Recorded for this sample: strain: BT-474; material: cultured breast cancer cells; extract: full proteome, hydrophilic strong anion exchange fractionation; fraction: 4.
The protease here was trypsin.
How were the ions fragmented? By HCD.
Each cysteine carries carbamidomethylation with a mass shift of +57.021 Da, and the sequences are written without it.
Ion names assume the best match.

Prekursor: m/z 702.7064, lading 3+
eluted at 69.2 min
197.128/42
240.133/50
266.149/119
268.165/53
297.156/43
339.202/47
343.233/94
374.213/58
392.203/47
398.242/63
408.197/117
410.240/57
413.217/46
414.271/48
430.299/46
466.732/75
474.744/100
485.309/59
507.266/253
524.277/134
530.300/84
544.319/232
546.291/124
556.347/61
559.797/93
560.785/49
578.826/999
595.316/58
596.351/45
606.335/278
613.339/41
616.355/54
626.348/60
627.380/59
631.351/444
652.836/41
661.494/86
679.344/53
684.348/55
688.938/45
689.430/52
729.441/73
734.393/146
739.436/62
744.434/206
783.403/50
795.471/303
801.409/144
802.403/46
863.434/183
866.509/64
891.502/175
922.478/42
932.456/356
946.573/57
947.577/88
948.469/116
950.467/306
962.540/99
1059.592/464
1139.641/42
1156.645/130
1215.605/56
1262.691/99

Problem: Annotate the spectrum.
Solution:
266.149: PPA internal
374.213: y3+
408.197: b3+
413.217: PPAF internal
466.732: b8-H2O++
507.266: b4+
530.300: y10++
544.319: y5+
578.826: y11++
606.335: b5+
613.339: y6-H2O+
631.351: y6+
734.393: b6+
744.434: y7+
801.409: b15-H2O++
863.434: b7+
891.502: y8+
922.478: a8+
932.456: b8-H2O+
950.467: b8+
962.540: y9+
1059.592: y10+
1156.645: y11+
1215.605: b11+

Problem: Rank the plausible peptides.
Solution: [Carbamyl]-VQHVVQESPPAFLSGLAQR
Reliability: confident, 99%